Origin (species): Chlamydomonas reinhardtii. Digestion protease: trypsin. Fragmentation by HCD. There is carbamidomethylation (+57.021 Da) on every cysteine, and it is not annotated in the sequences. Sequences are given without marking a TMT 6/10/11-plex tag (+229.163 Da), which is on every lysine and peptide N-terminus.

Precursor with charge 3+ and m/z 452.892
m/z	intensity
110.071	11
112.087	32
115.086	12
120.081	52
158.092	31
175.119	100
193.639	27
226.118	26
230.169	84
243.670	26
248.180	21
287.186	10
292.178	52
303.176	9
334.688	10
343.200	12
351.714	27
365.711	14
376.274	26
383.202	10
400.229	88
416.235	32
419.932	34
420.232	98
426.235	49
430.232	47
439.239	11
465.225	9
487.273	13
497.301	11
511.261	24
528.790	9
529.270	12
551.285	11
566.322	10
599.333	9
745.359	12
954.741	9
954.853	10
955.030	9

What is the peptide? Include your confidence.
RQS[Phospho]FEPQR 99%

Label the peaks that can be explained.
112.087 imm R-17; 120.081 imm F; 158.092 y1-17; 175.119 y1; 193.639 b1(2+); 226.118 y5(3+); 230.169 intact tag; 292.178 b3-98(2+); 303.176 y2; 365.711 b4-98(2+); 383.202 y3-17; 400.229 y3; 420.232 p-98(3+); 430.232 b5-98(2+); 497.301 b2-17; 511.261 y4-18; 529.270 y4; 745.359 y6-98